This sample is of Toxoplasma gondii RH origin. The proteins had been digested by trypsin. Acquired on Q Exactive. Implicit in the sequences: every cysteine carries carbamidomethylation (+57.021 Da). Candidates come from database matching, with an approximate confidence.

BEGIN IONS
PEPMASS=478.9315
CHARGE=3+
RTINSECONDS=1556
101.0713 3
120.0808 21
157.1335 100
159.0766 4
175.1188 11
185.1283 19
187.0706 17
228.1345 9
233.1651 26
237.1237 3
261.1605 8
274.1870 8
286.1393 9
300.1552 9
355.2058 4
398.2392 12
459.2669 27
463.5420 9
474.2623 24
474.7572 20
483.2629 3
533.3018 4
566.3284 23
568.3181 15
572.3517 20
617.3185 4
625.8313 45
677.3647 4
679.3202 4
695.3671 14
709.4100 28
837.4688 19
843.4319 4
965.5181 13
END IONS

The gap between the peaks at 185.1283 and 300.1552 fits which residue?
With a residue mass of 115.0269, aspartate (D) matches the gap of 115.0269.

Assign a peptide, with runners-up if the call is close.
{"AIDAVQQHLGQVR": "99%"}

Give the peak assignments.
y1 175.1188 | y2 274.1870 | y4 459.2669 | y5 572.3517 | y6 709.4100 | y6++ 355.2058 | y7 837.4688 | y8 965.5181 | y8++ 483.2629 | y10++ 568.3181 | y11++ 625.8313 | b2 185.1283 | b3 300.1552 | y8-NH3++ 474.7572 | y11-NH3++ 617.3185 | a2 157.1335 | int(DA-CO) 159.0766 | int(DA) 187.0706 | int(VQ) 228.1345 | int(DAV) 286.1393 | int(LGQV) 398.2392 | immonium Q 101.0713

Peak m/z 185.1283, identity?
m/z 185.1283 is assigned as b2, that is, the first 2 residues (AI), charge 1+.